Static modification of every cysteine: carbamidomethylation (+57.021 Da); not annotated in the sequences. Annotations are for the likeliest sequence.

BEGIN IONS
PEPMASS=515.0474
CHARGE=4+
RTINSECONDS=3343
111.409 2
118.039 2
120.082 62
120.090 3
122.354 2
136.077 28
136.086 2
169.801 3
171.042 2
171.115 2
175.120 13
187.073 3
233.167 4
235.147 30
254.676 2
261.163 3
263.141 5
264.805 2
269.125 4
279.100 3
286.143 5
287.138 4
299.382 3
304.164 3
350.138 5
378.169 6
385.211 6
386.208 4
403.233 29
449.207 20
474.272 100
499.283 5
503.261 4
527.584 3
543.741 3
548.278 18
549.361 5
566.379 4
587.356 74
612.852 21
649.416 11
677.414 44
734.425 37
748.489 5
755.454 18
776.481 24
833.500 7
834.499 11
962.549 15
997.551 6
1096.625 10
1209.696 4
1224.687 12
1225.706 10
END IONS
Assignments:
175.120 y1
304.164 y2
403.233 y3
474.272 y4
587.356 y5
734.425 y6
833.500 y7
755.454 y13^2
263.141 b2
378.169 b3
449.207 b4
548.278 b5
997.551 b9
499.283 b9^2
1096.625 b10
1224.687 b11
612.852 b11^2
287.138 y2-NH3
386.208 y3-NH3
235.147 a2
171.115 int. AV
187.073 int. DA
233.167 int. FI-CO
261.163 int. FI
279.100 int. YD
286.143 int. DAV
350.138 int. YDA
677.414 int. PRPVVQ
120.082 imm. F
136.077 imm. Y
Proposed peptides:
1. VYDAVPRPVVQVFIAVER (prob. 99%)
Molecular formula: C96H153N25O25; Calculated mass: 2056.1469 Da; Precursor error: +6.6 ppm; Cleavages seen: 13 of 17; Species: Homo sapiens; Neutral mass: 2056.160 Da

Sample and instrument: The sample originates from Homo sapiens. Proteins were cut into peptides with trypsin. The peptide ions were fragmented by HCD.